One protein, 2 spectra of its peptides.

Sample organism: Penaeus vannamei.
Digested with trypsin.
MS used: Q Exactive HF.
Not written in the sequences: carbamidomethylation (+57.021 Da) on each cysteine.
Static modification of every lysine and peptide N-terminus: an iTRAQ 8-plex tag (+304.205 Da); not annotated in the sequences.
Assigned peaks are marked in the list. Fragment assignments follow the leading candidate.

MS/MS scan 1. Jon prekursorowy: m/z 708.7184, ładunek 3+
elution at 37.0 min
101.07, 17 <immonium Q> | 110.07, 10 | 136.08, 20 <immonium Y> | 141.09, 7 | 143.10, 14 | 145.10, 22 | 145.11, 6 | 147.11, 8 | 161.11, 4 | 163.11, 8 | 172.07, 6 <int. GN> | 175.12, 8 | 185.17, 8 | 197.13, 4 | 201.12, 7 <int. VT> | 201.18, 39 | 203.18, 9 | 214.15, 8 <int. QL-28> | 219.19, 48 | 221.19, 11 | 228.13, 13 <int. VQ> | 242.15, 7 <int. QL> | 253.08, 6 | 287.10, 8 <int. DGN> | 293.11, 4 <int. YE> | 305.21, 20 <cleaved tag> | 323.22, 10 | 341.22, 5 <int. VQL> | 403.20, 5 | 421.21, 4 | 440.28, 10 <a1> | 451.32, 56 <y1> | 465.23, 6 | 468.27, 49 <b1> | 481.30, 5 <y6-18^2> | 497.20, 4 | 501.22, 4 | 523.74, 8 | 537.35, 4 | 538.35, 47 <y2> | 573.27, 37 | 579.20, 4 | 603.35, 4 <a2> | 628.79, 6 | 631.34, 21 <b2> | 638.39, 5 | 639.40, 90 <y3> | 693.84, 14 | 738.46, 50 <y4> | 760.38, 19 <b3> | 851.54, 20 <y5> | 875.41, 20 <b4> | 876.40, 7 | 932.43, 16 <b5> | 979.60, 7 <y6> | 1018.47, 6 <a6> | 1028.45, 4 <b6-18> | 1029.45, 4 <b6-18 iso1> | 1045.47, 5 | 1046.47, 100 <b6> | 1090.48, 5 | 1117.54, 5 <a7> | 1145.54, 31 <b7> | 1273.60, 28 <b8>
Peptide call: YYEDGNVQLVTSK
Est. probability: 0.99
Other possibilities: none close

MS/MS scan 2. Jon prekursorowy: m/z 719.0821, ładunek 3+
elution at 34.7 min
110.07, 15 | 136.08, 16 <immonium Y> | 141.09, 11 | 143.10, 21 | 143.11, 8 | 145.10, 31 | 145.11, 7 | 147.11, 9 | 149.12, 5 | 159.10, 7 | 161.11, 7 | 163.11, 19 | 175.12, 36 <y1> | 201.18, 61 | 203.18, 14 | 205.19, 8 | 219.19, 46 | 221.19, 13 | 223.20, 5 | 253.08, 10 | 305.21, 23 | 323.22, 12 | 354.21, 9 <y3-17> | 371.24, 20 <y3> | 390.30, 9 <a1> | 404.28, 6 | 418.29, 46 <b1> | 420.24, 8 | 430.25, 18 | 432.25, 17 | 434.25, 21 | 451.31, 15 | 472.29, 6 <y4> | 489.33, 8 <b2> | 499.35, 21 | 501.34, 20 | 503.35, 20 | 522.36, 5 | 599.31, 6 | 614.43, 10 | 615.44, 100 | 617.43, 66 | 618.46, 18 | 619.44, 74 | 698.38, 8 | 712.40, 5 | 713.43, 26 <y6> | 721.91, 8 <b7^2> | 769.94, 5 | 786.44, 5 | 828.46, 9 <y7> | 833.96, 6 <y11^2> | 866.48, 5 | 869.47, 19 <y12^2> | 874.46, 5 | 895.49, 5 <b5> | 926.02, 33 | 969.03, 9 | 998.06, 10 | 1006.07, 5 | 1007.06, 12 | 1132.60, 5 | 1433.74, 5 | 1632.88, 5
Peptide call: IAEYNKDQLTPVR
Est. probability: 0.99
Other possibilities: none close

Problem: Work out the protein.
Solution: F-actin-capping protein subunit alpha (C7M84_018829, A0A3R7QCH9).

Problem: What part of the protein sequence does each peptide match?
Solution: IAEYNKDQLTPVR (55-67), YYEDGNVQLVTSK (199-211).

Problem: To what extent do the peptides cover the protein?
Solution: 9%, that is 26 of 287 residues.